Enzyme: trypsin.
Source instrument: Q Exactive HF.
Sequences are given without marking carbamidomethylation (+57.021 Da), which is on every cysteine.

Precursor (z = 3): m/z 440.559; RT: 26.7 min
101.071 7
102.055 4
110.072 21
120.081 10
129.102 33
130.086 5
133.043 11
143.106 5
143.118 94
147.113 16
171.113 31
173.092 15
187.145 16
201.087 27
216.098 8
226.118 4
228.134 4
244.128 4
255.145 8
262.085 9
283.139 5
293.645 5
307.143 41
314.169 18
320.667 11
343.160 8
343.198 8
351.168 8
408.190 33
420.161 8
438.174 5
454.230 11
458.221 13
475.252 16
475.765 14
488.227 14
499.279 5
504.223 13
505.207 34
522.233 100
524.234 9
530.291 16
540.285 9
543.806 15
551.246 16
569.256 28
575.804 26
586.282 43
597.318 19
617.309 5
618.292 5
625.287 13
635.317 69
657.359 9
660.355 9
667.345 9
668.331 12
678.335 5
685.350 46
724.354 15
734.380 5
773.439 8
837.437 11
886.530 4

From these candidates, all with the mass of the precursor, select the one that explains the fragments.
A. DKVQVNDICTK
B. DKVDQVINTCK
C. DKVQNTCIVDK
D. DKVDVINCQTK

It's B: DKVDQVINTCK.

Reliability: 99%
Interpreted peaks: 147.11: y1 | 307.14: y2 | 408.19: y3 | 522.23: y4 | 635.32: y5 | 734.38: y6 | 244.13: b2 | 343.20: b3 | 458.22: b4 | 586.28: b5 | 293.65: b5^2 | 685.35: b6 | 129.10: y1-H2O | 130.09: y1-NH3 | 504.22: y4-H2O | 505.21: y4-NH3 | 617.31: y5-H2O | 618.29: y5-NH3 | 226.12: b2-H2O | 569.26: b5-NH3 | 667.35: b6-H2O | 657.36: a6 | 216.10: NT internal | 228.13: QV internal | 262.09: TC internal | 343.16: VDQ internal | 101.07: Imm-Q | 133.04: Imm-C(cam)
Probable second peptide in the scan: AVAELLVHHGM(+15.99)K (3+, m/z 440.91): 171.11: b2 | 351.17: y3 | 488.23: y4 | 625.29: y5 | 724.35: y6 | 837.44: y7